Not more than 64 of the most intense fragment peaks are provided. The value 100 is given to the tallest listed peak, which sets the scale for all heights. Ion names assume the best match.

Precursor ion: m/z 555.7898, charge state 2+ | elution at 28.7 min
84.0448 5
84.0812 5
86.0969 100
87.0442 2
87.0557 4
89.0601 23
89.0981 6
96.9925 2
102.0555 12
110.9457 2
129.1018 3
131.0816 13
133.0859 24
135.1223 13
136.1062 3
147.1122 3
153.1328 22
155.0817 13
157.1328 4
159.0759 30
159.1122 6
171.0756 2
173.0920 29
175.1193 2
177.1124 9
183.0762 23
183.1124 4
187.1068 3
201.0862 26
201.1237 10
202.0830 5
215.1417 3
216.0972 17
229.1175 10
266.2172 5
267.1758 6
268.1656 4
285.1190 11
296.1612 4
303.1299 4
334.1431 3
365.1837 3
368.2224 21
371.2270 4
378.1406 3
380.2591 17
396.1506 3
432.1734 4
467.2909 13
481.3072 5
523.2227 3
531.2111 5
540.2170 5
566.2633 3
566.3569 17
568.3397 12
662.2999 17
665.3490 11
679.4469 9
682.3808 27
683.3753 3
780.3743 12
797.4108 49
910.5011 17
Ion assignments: immonium L/I (86.10) | y7 (797.41) | a2 (173.09) | y6 (682.38) | b2 (201.09) | b2-H2O (183.08) | y1 (153.13) | internal TN (216.10) | y8 (910.50) | y3 (380.26) | y1-H2O (135.12) | y5 (568.34) | a1 (102.06) | y7-NH3 (780.37) | y6-NH3 (665.35) | internal NST-H2O (285.12) | internal LD (229.12) | internal LD-CO (201.12) | y2 (266.22) | immonium E-H2O (84.04) | internal NS (202.08) | y4 (481.31) | internal NST (303.13) | b3-H2O (296.16) | immonium N (87.06) | y1-NH3 (136.11)
Assignment: EALDNSTNLK(+6)
ID confidence: 99%
Other contenders: none
Elemental formula: C39[13C]6H77N13O19; Bonds covered: 8 of 9; Precursor neutral mass: 1109.565 Da; Order not fixed by the main ion series: E1-A2

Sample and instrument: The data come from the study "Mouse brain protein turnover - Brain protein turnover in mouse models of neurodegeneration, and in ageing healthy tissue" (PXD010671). Biological source: Mus musculus. Experimental condition: medium: heavy lysine (13C6-lysine) diet. Proteins were proteolysed with trypsin. Spectra from Q Exactive, fragmentation method HCD.